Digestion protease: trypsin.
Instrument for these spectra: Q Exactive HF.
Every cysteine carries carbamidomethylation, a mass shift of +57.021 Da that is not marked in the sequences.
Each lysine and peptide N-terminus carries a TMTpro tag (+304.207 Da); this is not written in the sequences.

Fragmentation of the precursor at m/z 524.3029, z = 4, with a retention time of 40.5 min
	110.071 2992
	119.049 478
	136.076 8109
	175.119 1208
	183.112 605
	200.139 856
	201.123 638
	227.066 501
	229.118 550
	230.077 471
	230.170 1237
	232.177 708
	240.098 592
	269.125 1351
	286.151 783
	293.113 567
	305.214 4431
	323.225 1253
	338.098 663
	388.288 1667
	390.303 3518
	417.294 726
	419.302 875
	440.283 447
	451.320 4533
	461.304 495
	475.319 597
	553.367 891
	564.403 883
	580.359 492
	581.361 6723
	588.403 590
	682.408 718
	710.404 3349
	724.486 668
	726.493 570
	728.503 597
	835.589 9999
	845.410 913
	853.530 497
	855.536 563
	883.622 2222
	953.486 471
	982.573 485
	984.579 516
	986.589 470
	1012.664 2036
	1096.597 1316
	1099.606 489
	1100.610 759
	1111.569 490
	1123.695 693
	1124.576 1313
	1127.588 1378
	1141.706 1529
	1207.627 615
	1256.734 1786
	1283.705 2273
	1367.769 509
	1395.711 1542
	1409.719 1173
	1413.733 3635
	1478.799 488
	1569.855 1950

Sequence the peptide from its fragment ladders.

Since the precursor at m/z 524.3029 has charge 4+, its neutral mass is 2093.182 Da.

The y series is read from the C-terminus and starts from water plus a proton (19.018):
y1 451.320: +432.302 = K(+304.21)
y2 883.622: +432.302 = K(+304.21)
y3 1012.664: +129.042 = E
y4 1141.706: +129.042 = E
y5 1256.734: +115.028 = D
Step from the final y ion to the whole peptide (MH+): 837.46 = an unassigned stretch

Start at 1.007 (a proton) and follow the b series from the N-terminus:
b2 581.361: +580.354 = a gap (could be L/I + Y, after taking off the terminal +304.21, in either order)
b3 710.404: +129.043 = E
b5 953.486: +243.082 = a gap (could be D + Q, or E + N, or G + W, in either order)

Given the precursor mass, the b ion at 710.404 and the y ion at 1256.734 break bonds that are 128.06 apart: Q

What the steps support is [gap 580.354]EQDEEKK; they leave the rest open.

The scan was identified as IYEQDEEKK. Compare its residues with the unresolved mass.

- [TMTpro]-IY: calculated 580.355, observed 580.354
The whole peptide comes to 2093.183 Da, against 2093.182 measured.

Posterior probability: 99%
Peak labels: Y immonium at 136.08 | intact tag at 305.21 | a1 at 390.30 | y1 at 451.32 | a2 at 553.37 | b2 at 581.36 | a3 at 682.41 | b3 at 710.40 | y2 at 883.62 | b5 at 953.49 | y3 at 1012.66 | y4-18 at 1123.70 | y4 at 1141.71 | y5 at 1256.73 | y6-17 at 1367.77